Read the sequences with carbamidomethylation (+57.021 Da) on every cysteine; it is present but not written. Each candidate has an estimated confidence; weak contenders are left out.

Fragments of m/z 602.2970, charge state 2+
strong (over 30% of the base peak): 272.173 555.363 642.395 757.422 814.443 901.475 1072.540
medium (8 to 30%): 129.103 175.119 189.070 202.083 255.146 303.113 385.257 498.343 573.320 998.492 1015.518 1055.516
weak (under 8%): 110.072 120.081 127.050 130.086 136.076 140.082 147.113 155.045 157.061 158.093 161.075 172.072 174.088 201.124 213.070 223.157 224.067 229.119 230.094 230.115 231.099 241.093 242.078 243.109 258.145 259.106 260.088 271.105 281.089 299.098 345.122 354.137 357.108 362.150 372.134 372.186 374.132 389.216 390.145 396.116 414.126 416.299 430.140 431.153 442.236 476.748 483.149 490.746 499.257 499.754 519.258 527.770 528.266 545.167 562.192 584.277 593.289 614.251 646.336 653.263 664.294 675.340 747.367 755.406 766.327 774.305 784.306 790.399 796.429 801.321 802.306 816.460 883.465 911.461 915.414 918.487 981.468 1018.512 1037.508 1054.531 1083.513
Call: MGNSGDSGLIPR (confidence 0.99)
Mods: none
Theoretical neutral mass: 1202.5714 Da
Intensity explained: 81%
Cleavages seen: 11 of 11
Taxon: Homo sapiens
Neutral mass: 1202.579 Da
Order taken from the database: none
Ion assignments:
y1-NH3+	158.09
a2+	161.08
internal GN	172.07
internal NS-CO	174.09
y1+	175.12
b2+	189.07
internal NS	202.08
internal GNS-H2O	241.09
internal SGD-H2O	242.08
y2-NH3+	255.15
internal SGL	258.15
internal GNS	259.11
internal SGD	260.09
y2+	272.17
b3+	303.11
a4+	362.15
b4-H2O+	372.13
internal NSGD	374.13
y3+	385.26
b4+	390.15
b5-NH3+	430.14
y9-H2O++	442.24
y4+	498.34
y10-H2O++	499.26
y10-NH3++	499.75
y11-H2O++	527.77
y11-NH3++	528.27
b6-NH3+	545.17
y5+	555.36
b6+	562.19
parent-H2O++	593.29
y6+	642.40
y7+	757.42
y8-H2O+	796.43
b9-H2O+	801.32
b9-NH3+	802.31
y8+	814.44
y9-H2O+	883.47
y9+	901.48
y10-NH3+	998.49
y10+	1015.52
y11-H2O+	1054.53
y11-NH3+	1055.52
y11+	1072.54

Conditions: Species sampled: Homo sapiens. MS2 fragmentation method: HCD.